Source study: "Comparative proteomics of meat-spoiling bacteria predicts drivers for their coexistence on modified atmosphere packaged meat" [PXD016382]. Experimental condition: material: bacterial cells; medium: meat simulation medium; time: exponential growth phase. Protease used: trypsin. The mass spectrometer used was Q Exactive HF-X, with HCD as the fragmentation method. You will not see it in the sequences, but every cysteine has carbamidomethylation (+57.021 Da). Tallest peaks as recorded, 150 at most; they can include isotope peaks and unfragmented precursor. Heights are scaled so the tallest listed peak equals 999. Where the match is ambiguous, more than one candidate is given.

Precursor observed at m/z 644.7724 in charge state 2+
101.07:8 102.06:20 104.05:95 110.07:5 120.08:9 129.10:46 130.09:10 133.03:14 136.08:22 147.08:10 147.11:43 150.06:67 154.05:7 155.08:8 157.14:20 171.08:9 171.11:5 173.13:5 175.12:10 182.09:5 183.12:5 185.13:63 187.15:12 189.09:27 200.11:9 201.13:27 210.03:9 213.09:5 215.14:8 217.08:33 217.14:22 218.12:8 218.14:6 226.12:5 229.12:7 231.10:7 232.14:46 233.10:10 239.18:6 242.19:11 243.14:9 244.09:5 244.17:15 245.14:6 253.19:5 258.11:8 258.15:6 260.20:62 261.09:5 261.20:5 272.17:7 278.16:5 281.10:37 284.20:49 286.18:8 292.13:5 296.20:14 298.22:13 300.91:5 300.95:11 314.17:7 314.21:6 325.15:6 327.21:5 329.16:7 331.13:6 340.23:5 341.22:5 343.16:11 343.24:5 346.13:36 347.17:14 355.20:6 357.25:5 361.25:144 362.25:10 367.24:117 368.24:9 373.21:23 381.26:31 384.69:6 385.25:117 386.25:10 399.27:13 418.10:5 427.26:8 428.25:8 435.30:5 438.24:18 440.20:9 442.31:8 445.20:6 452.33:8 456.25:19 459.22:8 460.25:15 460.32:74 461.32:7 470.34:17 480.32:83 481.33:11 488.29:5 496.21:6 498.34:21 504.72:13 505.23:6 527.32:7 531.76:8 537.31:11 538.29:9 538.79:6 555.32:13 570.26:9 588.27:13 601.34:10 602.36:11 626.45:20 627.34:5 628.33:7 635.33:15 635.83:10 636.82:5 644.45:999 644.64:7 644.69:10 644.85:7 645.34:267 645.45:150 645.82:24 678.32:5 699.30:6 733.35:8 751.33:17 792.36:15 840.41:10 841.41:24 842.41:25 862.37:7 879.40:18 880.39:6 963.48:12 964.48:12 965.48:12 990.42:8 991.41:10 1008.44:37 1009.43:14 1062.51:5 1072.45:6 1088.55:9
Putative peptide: SENKEYQEMM
Match confidence: secure
Modified residues: none
Bonds covered: 8 of 9
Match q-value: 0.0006
Taxon: Carnobacterium maltaromaticum
Neutral mass: 1287.530 Da
Marked peaks: [(101.07, "imm. Q"), (102.06, "imm. E"), (104.05, "imm. M"), (136.08, "imm. Y"), (150.06, "y1"), (189.09, "a2"), (217.08, "b2"), (281.10, "y2"), (331.13, "b3"), (440.20, "b7²⁺"), (459.22, "b4"), (496.21, "b8-NH3²⁺"), (504.72, "b8²⁺"), (505.23, "b8²⁺ isotope"), (570.26, "b5-H2O"), (588.27, "b5"), (751.33, "b6"), (862.37, "b7-NH3"), (879.40, "b7"), (990.42, "b8-H2O"), (991.41, "b8-NH3"), (1008.44, "b8")]